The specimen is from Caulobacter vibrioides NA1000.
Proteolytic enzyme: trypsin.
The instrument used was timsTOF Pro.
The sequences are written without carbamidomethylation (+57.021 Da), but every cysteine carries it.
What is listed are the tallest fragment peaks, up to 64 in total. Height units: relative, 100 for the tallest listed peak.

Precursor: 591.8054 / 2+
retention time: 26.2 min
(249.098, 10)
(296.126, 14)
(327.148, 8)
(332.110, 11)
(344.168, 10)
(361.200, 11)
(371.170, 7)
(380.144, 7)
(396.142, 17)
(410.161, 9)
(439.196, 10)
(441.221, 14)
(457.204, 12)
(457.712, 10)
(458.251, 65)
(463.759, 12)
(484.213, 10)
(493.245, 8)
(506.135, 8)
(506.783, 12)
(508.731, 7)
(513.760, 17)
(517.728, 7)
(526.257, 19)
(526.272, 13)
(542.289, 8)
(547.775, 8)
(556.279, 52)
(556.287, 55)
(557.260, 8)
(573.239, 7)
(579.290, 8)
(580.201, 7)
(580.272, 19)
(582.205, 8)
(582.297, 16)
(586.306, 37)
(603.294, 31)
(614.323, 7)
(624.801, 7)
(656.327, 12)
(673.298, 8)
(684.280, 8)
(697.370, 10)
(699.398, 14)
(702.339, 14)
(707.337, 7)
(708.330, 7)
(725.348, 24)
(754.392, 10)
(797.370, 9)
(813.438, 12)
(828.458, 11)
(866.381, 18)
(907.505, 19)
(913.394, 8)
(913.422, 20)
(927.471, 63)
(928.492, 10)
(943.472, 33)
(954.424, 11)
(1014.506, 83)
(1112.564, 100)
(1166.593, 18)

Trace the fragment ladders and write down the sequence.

The precursor m/z of 591.8054 at charge 2+ translates to a neutral mass of 1181.596 Da.

In the y series, reading runs from the C-terminus and begins at water plus a proton (19.018):
y2 361.200: +342.182 = a mass that would fit R + W
y3 458.251: +97.051 = P
y4 586.306: +128.055 = Q
y5 699.398: +113.092 = L/I
y6 813.438: +114.040 = N
y 927.471: +114.033 = tentatively N, or G + G
y 1014.506: +87.035 = S
MH+ exceeds the last y ion by 168.10, corresponding to a mass that would fit A + P

Reading the b ions from the N-terminus, with a proton (1.007) as the start:
b 484.213: +483.206 = residues left unassigned
b 725.348: +241.135 = a mass that would fit L/I + Q
From the final b ion to the whole peptide (MH+ minus water): 439.24 = residues left unassigned

These singly charged ions give only part of the sequence: {168.10}S{114.033}NLQP{342.182}. Each L may be isoleucine.

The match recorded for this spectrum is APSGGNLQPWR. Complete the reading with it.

Gap 168.10 -> AP (168.090)
Gap 114.033 -> GG (114.043)
Gap 342.182 -> WR (342.180)
The whole peptide comes to 1181.594 Da, against 1181.596 measured.

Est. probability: 0.99
Matched peaks: 361.200 y2 | 458.251 y3 | 586.306 y4 | 699.398 y5 | 813.438 y6 | 927.471 y8 | 1014.506 y9 | 556.287 y10++ | 484.213 b6 | 725.348 b8 | 344.168 y2-NH3 | 441.221 y3-NH3 | 547.775 y10-NH3++ | 579.290 b7-H2O | 580.272 b7-NH3 | 707.337 b8-H2O | 708.330 b8-NH3 | 526.257 internal PSGGNL